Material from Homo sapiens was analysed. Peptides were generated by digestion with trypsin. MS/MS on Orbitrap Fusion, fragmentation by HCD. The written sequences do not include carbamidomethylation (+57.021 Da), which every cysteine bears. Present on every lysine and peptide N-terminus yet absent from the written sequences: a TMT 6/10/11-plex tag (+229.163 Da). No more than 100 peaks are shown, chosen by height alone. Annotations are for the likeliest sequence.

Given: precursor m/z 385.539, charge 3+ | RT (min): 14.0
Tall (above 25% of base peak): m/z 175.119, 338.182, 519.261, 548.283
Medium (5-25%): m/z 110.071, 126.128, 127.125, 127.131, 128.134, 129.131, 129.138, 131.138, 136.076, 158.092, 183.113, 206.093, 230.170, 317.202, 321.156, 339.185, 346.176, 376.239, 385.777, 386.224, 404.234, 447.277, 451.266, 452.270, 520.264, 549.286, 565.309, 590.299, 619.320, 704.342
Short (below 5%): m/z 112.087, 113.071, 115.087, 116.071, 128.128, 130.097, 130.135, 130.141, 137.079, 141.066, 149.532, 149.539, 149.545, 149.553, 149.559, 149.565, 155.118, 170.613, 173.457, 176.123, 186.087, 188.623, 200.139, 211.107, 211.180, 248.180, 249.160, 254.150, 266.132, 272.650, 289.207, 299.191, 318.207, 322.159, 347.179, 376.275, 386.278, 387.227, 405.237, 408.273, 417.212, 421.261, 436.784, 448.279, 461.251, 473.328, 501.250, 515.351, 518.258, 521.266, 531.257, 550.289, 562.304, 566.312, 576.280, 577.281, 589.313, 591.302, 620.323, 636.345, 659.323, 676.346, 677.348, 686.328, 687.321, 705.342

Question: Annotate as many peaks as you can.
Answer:
  175.119 y1
  338.182 y2
  451.266 y3
  565.309 y4
  636.345 y5
  317.202 b1
  404.234 b2
  519.261 b3
  590.299 b4
  704.342 b5
  158.092 y1-NH3
  321.156 y2-NH3
  548.283 y4-NH3
  619.320 y5-NH3
  501.250 b3-H2O
  686.328 b5-H2O
  687.321 b5-NH3
  289.207 a1
  376.239 a2
  562.304 a4
  676.346 a5
  186.087 internal AN
  112.087 immonium R-NH3
  136.076 immonium Y
  230.170 whole tag
  126.128 reporter
  127.125 reporter
  127.131 reporter
  128.128 reporter
  128.134 reporter
  129.131 reporter
  129.138 reporter
  130.135 reporter
  130.141 reporter
  131.138 reporter
  137.079 immonium Y iso1
  176.123 y1 iso1
  318.207 b1 iso1
  322.159 y2-NH3 iso1
  339.185 y2 iso1
  405.237 b2 iso1
  452.270 y3 iso1
  520.264 b3 iso1
  521.266 b3 iso2
  549.286 y4-NH3 iso1
  550.289 y4-NH3 iso2
  566.312 y4 iso1
  591.302 b4 iso1
  620.323 y5-NH3 iso1
  677.348 a5 iso1
  705.342 b5 iso1

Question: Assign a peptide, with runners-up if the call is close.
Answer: SSDANLYR (prob. 99%)

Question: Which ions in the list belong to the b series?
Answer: b1, b2, b3, b4 and b5.

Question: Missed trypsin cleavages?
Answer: The peptide contains none.